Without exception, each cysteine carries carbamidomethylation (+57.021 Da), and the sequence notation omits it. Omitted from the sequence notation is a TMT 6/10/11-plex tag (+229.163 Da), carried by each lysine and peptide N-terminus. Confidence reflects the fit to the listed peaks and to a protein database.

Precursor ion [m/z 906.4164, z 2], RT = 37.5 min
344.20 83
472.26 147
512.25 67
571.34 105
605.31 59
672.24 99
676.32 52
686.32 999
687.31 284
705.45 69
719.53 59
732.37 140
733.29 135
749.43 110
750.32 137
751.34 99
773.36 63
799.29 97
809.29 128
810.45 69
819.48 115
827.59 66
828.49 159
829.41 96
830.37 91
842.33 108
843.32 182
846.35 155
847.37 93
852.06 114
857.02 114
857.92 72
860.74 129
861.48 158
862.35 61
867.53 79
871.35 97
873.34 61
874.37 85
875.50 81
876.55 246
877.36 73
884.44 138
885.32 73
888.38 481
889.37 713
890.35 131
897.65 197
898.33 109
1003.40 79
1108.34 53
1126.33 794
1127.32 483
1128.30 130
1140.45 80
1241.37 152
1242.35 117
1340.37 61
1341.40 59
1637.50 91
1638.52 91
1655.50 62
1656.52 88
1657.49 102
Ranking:
  NQVDSETHCHAER (prob. 0.99)
Modifications: only the fixed ones
Share of listed intensity explained: 47%
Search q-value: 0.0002
Observed mass: 1810.818 Da
Order not shown by the fragments: E6-T7, H10-E12
Assignments:
- 512.25: y4
- 672.24: y5
- 809.29: y6
- 1126.33: y9
- 1241.37: y10
- 1340.37: y11
- 344.20: b1
- 472.26: b2
- 571.34: b3
- 686.32: b4
- 773.36: b5
- 1003.40: b7
- 1140.45: b8
- 819.48: b12^2+
- 1108.34: y9-H2O
- 884.44: b6-H2O
- 874.37: a6
- 897.65: parent-H2O^2+
- 898.33: parent-NH3^2+
- 687.31: b4 isotope
- 810.45: y6 isotope
- 1127.32: y9 isotope
- 1242.35: y10 isotope
- 1341.40: y11 isotope

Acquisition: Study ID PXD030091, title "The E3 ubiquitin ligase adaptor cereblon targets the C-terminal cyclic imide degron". Species in the dataset: Homo sapiens and Bos taurus. Experimental condition: strain: MM.1S; material: cells. The peptides result from digestion with trypsin. Run on Orbitrap Fusion Lumos, fragmented with CID. MS2 resolution: low (0.5 m/z tolerance).